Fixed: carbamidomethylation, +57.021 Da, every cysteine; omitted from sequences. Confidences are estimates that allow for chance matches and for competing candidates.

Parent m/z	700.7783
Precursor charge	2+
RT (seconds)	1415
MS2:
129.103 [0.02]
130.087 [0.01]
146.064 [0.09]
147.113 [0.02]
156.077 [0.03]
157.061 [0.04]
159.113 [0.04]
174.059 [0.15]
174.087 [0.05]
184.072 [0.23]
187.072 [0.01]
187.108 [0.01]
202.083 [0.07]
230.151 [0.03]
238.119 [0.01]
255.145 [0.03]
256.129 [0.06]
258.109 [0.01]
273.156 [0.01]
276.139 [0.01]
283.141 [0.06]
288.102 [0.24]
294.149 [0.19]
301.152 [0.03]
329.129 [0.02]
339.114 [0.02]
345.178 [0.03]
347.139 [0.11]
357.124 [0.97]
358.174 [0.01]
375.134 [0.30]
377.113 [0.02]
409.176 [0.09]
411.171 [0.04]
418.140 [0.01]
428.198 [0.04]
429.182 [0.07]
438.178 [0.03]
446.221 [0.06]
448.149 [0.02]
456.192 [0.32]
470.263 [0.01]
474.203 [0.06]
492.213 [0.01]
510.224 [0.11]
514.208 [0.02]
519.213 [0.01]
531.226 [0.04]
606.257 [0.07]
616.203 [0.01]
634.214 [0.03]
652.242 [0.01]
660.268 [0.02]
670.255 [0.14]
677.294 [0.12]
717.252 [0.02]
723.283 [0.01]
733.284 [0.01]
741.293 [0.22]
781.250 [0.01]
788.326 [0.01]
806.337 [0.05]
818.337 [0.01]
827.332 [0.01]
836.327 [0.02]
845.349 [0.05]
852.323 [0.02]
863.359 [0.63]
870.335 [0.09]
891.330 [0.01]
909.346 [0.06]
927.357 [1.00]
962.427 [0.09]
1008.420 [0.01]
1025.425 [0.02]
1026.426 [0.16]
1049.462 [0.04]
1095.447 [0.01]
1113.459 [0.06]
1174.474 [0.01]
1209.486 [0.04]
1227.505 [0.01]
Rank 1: (ac)-MNSVGEACTDM(ox)K [99%]
Modified residues: acetylation on the N-terminus and oxidation on M11
Molecular formula: C53H89N15O23S3
Intensity explained: 90%
Backbone bonds with an ion: 11 of 11
Peak annotations: 927.36 = y8, 357.12 = b3-H2O, 863.36 = y8-CH4SO, 456.19 = b4-H2O, 375.13 = b3, 288.10 = b2, 184.07 = internal NS-H2O, 741.29 = y6, 294.15 = y2, 1026.43 = y9, 174.06 = b1, 670.26 = y5, 677.29 = y6-CH4SO, 347.14 = a3, 510.22 = y4, 962.43 = y9-CH4SO, 146.06 = a1, 870.34 = y7, 409.18 = y3, 606.26 = y5-CH4SO, 202.08 = internal NS, 1113.46 = y10, 474.20 = b4, 909.35 = y8-H2O, 283.14 = internal NSV-H2O, 174.09 = internal NS-CO, 806.34 = y7-CH4SO, 531.23 = b5, 1049.46 = y10-CH4SO, 1209.49 = y11-H2O, 159.11 = internal SV-CO, 301.15 = internal NSV, 345.18 = y3-CH4SO, 230.15 = y2-CH4SO, 147.11 = y1, 129.10 = y1-H2O, 660.27 = b6, 377.11 = internal CTD, 852.32 = y7-H2O, 448.15 = internal ACTD, 1095.45 = y10-H2O, 187.11 = internal SV, 358.17 = internal NSVG, 1227.51 = y11, 258.11 = internal GEA, 723.28 = y6-H2O, 891.33 = b8, 276.14 = y2-H2O, 492.21 = y4-H2O, 418.14 = internal GEAC, 1008.42 = y9-H2O, 187.07 = internal GE, 652.24 = y5-H2O, 130.09 = y1-NH3

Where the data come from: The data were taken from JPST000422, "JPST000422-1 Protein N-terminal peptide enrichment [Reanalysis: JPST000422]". Experimental condition: run type: fraction series; organism: Homo sapiens; strain: HEK293T; material: cells; extract: TrypN digest, SCX salt gradient fractionation; fraction: SCX fraction 4. Protein digestion was performed with trypsin. The instrument in this experiment was Orbitrap Fusion Lumos.